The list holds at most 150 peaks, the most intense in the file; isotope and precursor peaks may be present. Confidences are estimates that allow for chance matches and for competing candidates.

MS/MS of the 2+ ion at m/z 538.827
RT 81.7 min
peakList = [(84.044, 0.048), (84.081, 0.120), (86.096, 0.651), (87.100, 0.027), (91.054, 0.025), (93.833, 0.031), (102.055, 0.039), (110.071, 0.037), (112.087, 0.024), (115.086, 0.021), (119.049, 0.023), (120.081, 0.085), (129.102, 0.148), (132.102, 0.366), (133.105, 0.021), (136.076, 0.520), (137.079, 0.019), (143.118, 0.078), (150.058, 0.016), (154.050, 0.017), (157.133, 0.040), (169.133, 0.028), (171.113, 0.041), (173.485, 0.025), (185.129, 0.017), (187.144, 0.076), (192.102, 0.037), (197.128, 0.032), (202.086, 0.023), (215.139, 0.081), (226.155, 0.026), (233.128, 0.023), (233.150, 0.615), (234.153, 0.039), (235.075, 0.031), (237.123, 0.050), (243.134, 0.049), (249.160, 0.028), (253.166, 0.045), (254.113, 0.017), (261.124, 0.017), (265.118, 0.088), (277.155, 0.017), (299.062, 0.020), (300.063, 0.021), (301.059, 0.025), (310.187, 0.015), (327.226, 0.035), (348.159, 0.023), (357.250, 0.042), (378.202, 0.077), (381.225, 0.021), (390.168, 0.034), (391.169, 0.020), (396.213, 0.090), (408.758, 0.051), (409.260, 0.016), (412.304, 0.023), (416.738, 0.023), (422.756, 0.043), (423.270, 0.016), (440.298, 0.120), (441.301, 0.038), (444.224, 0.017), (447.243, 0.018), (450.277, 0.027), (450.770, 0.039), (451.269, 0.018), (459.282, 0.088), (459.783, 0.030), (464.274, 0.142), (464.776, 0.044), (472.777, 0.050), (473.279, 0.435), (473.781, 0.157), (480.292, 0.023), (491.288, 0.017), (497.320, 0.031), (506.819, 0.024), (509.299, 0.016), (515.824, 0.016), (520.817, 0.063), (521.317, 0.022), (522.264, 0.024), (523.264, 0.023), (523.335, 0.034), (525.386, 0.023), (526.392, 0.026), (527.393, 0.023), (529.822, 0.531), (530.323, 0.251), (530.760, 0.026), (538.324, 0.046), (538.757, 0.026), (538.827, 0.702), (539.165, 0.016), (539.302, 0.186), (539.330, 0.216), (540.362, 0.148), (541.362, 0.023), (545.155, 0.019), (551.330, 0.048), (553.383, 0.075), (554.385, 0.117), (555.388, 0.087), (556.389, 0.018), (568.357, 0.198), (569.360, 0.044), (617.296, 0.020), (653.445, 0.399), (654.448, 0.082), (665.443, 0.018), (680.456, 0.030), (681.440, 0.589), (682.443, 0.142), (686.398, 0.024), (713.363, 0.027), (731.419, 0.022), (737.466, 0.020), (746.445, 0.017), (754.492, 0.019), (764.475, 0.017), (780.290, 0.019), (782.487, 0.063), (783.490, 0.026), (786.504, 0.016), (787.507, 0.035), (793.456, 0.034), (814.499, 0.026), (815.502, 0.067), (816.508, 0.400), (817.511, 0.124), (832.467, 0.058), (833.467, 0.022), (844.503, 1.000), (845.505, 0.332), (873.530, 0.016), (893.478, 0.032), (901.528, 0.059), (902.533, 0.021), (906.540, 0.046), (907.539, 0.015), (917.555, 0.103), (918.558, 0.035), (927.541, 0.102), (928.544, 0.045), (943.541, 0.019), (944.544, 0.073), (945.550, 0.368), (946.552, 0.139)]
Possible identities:
1) GLLRGALYTL (almost certain, 99%)
Mods: none
Cleavages seen: 8 of 9
Protein: Trafficking protein particle complex subunit 6A (TRAPPC6A, O75865)
Position in protein: 125-134
Taxon: Homo sapiens
Order taken from the database: G1-L2
Peak identities: 132.102 is y1 +L | 233.150 is y2 +T | 396.213 is y3 +Y | 509.299 is y4 +L | 793.456 is y7 +RGA | 906.540 is y8 +L | 171.113 is b2 +GL | 440.298 is b4 +LR | 497.320 is b5 +G | 568.357 is b6 +A | 681.440 is b7 +L | 844.503 is b8 +Y | 422.756 is b8^2 | 945.550 is b9 +T | 473.279 is b9^2 | 215.139 is y2-H2O | 378.202 is y3-H2O | 491.288 is y4-H2O | 423.270 is b4-NH3 | 480.292 is b5-NH3 | 551.330 is b6-NH3 | 927.541 is b9-H2O | 464.274 is b9-H2O^2 | 143.118 is a2 | 412.304 is a4 | 540.362 is a6 | 653.445 is a7 | 816.508 is a8 | 917.555 is a9 | 529.822 is prec-H2O^2 | 538.827 is prec^2 | 157.133 is AL-CO internal | 185.129 is AL internal | 237.123 is YT-CO internal | 249.160 is LY-CO internal | 265.118 is YT internal | 277.155 is LY internal | 86.096 is imm(L/I) | 112.087 is imm(R-NH3) | 136.076 is imm(Y) | 87.100 is imm(L/I) isotope | 133.105 is y1 isotope | 137.079 is imm(Y) isotope | 234.153 is y2 isotope | 441.301 is b4 isotope | 464.776 is b9-H2O^2 isotope | 473.781 is b9^2 isotope | 530.323 is prec-H2O^2 isotope | 539.330 is prec^2 isotope | 541.362 is a6 isotope | 569.360 is b6 isotope | 654.448 is a7 isotope | 682.443 is b7 isotope | 817.511 is a8 isotope | 845.505 is b8 isotope | 907.539 is y8 isotope | 918.558 is a9 isotope | 928.544 is b9-H2O isotope | 946.552 is b9 isotope

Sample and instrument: Taxon: Homo sapiens. The samples were not digested with a protease. Which instrument and fragmentation? Orbitrap Fusion and HCD.